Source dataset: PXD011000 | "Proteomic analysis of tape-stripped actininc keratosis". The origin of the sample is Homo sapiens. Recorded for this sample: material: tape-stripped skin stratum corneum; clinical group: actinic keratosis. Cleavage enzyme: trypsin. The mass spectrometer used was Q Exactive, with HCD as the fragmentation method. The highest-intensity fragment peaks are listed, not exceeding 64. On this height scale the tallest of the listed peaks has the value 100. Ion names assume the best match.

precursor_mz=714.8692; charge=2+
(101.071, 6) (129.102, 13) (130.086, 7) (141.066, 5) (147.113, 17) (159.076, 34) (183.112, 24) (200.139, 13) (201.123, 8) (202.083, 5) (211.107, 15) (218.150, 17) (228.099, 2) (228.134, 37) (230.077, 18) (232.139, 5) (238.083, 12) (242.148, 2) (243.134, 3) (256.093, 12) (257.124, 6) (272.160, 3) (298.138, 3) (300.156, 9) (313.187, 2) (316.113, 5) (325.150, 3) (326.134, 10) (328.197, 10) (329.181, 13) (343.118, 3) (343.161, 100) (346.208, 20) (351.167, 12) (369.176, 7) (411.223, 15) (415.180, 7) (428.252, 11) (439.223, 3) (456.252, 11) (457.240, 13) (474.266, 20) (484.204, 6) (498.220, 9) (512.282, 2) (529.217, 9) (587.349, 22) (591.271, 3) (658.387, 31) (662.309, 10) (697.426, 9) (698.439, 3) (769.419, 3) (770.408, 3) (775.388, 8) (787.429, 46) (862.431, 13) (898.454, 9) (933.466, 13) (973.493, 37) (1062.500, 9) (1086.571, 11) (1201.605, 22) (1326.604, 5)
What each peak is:
ion	m/z
y1 +K	147.11
y2 +A	218.15
y3 +Q	346.21
y4 +Q	474.27
y5 +L	587.35
y6 +A	658.39
y7 +E	787.43
y8 +E[+57.0215]	973.49
y9 +L	1086.57
y10 +D	1201.61
b2 +LN	228.13
b3 +D	343.16
y1-H2O	129.10
y1-NH3	130.09
y2-NH3	201.12
y3-H2O	328.20
y3-NH3	329.18
y4-H2O	456.25
y4-NH3	457.24
y7-H2O	769.42
y7-NH3	770.41
b2-NH3	211.11
b3-H2O	325.15
b3-NH3	326.13
b4-NH3	439.22
a2	200.14
internal ND-CO	202.08
internal ND	230.08
internal LQ	242.15
internal QQ	257.12
internal LE[+57.0215]-CO	272.16
internal LE[+57.0215]	300.16
internal ALQ	313.19
internal E[+57.0215]E	316.11
internal DLE[+57.0215]	415.18
immonium Q	101.07
Sequence: LNDLE[+57.0215]EALQQAK
Est. probability: 90%
Lower-ranked matches: none
Precursor error: -1.2 ppm
Share of listed intensity explained: 69%
Cleavages seen: 10 of 11
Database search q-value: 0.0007
From protein: Keratin, type II cytoskeletal 2 epidermal (KRT2, P35908)
Residues: 442-453
Organism: Homo sapiens